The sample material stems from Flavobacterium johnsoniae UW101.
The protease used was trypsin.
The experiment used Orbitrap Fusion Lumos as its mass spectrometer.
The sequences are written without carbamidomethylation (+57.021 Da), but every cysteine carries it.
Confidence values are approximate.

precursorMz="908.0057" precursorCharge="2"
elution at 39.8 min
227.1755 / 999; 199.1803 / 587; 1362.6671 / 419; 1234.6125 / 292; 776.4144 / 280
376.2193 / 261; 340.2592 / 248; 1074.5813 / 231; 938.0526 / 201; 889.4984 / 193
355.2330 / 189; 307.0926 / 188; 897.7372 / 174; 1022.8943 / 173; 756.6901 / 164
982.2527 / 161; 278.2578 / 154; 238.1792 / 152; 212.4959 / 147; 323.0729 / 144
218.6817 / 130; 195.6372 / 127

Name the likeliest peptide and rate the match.
ILIIGACGQIGTELTQK (0.99)

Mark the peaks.
227.1755 -> b2 | 199.1803 -> a2 | 1362.6671 -> y13 | 1234.6125 -> y11 | 776.4144 -> y7 | 376.2193 -> y3 | 340.2592 -> b3 | 1074.5813 -> y10 | 889.4984 -> y8 | 355.2330 -> int(IIGA)

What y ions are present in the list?
y3, y7, y8, y10, y11 and y13.

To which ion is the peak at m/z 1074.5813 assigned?
The peak at m/z 1074.5813 comes from y10, that is, the last 10 residues (GQIGTELTQK), charge 1+.